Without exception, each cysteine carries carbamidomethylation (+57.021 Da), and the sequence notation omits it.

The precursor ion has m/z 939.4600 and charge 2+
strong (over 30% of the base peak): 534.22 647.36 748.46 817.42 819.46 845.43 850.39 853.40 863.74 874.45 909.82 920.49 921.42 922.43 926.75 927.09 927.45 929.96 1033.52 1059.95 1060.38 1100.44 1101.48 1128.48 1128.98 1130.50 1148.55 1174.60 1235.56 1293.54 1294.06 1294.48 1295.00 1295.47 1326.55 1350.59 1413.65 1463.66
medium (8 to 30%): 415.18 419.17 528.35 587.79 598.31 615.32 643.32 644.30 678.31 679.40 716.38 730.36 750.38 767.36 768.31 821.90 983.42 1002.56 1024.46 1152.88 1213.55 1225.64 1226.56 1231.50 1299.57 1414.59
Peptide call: TAEILDSDVDATLDIMR
Estimated confidence: 0.99
Elemental formula: C78H132N20O31S
Calculated mass: 1876.9088 Da
Intensity explained: 36%
Backbone bonds with an ion: 11 of 16
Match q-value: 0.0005
Neutral mass: 1876.905 Da
Marked peaks: 1350.59 -> y12; 1033.52 -> y9; 1235.56 -> y11; 748.46 -> y6; 1148.55 -> y10; 1463.66 -> y13; 819.46 -> y7; 647.36 -> y5; 1130.50 -> b11; 534.22 -> y4; 845.43 -> b8; 853.40 -> y15(2+); 615.32 -> a6; 528.35 -> b5; 1231.50 -> b12; 643.32 -> b6; 1213.55 -> b12-H2O; 419.17 -> y3; 730.36 -> b7; 415.18 -> b4

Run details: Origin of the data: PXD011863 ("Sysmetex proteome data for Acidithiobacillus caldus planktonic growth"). The biological source of the sample is Acidithiobacillus caldus. Conditions of this sample: material: planktonic cells. The proteins were cleaved with trypsin. The data come from LTQ Orbitrap Elite. Fragment masses are of low resolution, good to about 0.5 m/z.